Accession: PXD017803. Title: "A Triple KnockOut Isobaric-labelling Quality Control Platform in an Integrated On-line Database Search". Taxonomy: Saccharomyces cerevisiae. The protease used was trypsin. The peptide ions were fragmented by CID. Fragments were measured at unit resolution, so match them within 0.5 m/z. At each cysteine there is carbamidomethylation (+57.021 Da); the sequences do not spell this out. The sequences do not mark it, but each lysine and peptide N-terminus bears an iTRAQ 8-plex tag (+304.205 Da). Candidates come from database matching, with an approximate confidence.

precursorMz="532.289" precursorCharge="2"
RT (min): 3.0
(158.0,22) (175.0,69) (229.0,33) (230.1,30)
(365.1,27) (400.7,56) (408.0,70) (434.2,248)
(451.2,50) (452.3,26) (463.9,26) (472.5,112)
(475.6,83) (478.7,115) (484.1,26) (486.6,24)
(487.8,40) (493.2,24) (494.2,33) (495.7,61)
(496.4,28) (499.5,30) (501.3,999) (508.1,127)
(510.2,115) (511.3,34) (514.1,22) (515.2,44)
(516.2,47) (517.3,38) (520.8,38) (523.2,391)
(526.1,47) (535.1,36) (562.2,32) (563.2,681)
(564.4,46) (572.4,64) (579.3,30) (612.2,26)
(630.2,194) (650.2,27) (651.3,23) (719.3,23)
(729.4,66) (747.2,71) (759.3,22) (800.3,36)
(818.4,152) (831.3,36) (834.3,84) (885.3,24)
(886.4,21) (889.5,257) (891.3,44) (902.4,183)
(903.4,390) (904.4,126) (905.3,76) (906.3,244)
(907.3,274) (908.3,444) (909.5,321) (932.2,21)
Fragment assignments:
y1 +R 175.0
y5 501.3
y6 +E 630.2
b1 +E 434.2
b2 +E 563.2
b5 +PSA 818.4
b6 +A 889.5
y1-NH3 158.0
y2-NH3 229.0
y5-NH3 484.1
y6-H2O 612.2
b5-H2O 800.3
a4 719.3
parent-H2O^2 523.2
ID: EEPSAAR 0.98
Matched intensity: 44%
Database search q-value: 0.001
From protein: Coronin-like protein (CRN1, Q06440)
Organism: Saccharomyces cerevisiae
Residues whose order the peaks leave open: P3-A5